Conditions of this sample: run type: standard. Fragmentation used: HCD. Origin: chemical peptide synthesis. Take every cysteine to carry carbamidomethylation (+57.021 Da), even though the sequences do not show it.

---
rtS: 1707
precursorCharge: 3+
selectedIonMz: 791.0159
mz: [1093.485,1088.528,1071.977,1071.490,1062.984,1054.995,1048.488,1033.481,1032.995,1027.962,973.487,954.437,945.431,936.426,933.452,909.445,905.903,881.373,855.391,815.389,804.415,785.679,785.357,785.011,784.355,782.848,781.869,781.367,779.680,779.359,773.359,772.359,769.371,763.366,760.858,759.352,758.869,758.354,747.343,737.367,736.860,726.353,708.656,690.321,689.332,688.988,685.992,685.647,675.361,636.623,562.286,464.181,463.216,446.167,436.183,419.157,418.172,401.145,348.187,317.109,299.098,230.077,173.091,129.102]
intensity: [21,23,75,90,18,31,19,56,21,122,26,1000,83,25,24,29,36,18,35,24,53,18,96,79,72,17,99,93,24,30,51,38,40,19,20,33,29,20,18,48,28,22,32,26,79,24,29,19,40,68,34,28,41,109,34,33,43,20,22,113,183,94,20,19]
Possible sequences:
1) DNSFPTGKTTNDCEELVDNSK - 99%
Elemental formula: C96H151N27O41S; Mass error: -1.0 ppm; Cleavages seen: 12 of 20; Measured neutral mass: 2370.026 Da
Assigned peaks: y3 348.187; y4 463.216; y5 562.286; y6 675.361; y7 804.415; y8 933.452; y9 1093.485; y15^2 855.391; y16^2 905.903; y17^2 954.437; y18^2 1027.962; y18^3 685.647; y19^2 1071.490; b2 230.077; b3 317.109; b4 464.181; y1-H2O 129.102; y17-H2O^2 945.431; y19-NH3^2 1062.984; b3-H2O 299.098; b4-H2O 446.167; a4 436.183; p-H2O^3 785.011